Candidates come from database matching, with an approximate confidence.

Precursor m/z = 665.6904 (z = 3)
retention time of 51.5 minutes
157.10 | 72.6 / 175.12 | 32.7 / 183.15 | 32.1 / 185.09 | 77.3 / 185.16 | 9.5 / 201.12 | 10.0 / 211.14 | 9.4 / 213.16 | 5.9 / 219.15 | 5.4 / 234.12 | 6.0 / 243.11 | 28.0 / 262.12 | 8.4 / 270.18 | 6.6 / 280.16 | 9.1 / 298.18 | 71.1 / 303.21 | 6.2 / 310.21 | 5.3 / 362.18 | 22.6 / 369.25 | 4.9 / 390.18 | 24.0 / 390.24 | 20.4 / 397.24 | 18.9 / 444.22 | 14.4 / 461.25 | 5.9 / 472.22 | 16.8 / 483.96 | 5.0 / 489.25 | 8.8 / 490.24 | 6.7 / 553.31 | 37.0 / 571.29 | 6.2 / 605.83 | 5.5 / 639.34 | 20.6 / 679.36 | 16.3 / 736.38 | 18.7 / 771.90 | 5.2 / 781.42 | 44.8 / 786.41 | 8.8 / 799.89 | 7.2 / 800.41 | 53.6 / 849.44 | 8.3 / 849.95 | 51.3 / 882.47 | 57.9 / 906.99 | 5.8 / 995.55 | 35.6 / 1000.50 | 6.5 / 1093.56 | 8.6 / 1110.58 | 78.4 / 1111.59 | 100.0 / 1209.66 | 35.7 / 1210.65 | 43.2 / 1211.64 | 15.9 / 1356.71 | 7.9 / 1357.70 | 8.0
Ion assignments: 175.12 y1 +R, 303.21 y2 +K, 390.24 y3 +S, 553.31 y4 +Y, 781.42 y6 +DL, 882.47 y7 +T, 995.55 y8 +L, 1110.58 y9 +D, 1209.66 y10 +V, 1356.71 y11 +F, 849.44 y15 2+, 185.09 b2 +SP, 298.18 b3 +I, 397.24 b4 +V, 639.34 b7 +GAN, 786.41 b8 +F, 1000.50 b10 +VD, 1093.56 y9-NH3, 280.16 b3-H2O, 157.10 a2, 270.18 a3, 369.25 a4, 183.15 internal PI-CO, 185.16 internal IV-CO, 211.14 internal PI, 213.16 internal IV, 234.12 internal NF-CO, 243.11 internal GAN, 262.12 internal NF, 310.21 internal PIV, 390.18 internal GANF, 1111.59 y9 isotope, 1210.65 y10 isotope
Top candidate: SPIVGANFVDLTDLYSKR, probability 99%
PTMs: none
Formula: C90H143N23O28
Theoretical neutral mass: 1994.0473 Da
Mass error: +1.0 ppm
Intensity explained: 77%
Protein: Purine-nucleoside phosphorylase (RAM_04630, A0A9R0U6C5)
Location: 137-154
Measured neutral mass: 1994.049 Da
Order not shown by the fragments: S1-P2, G5-N7, D13-L14

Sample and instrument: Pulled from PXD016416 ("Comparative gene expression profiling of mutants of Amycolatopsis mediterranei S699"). The material is from Amycolatopsis mediterranei S699. Experimental condition: material: cells. Digestion enzyme: trypsin. The instrument used was Q Exactive.